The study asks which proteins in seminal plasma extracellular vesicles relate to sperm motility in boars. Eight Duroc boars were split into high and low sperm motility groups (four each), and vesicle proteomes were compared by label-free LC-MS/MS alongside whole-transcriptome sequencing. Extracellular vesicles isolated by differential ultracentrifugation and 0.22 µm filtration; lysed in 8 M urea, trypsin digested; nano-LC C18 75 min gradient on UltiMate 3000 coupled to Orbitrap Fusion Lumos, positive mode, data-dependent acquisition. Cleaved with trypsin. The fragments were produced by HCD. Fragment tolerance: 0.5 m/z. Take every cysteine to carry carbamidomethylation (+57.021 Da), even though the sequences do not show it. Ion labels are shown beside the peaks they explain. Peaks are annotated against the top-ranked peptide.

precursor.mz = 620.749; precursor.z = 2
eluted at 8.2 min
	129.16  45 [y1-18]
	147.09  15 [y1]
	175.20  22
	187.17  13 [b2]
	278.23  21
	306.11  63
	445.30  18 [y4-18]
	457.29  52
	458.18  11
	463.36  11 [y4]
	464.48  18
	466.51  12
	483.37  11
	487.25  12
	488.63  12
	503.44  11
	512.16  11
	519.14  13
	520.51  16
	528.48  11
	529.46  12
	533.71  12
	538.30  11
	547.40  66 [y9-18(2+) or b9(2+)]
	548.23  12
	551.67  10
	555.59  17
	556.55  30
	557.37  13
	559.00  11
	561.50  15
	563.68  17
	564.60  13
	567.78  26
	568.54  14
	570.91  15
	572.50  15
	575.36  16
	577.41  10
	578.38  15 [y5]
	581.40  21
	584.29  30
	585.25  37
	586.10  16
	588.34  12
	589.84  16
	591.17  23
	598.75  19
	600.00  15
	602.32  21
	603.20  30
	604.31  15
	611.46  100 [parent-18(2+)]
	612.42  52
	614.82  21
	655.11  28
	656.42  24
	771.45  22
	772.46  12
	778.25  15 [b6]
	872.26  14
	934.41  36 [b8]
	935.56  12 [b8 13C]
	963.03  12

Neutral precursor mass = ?
1239.483 Da, where the mass equals 2 times (m/z − 1.00728).

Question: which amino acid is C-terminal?
Lysine [K].

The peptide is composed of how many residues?
Its length is 10 residues.

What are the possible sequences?
EGCRCDVGCK
Estimated confidence: 0.99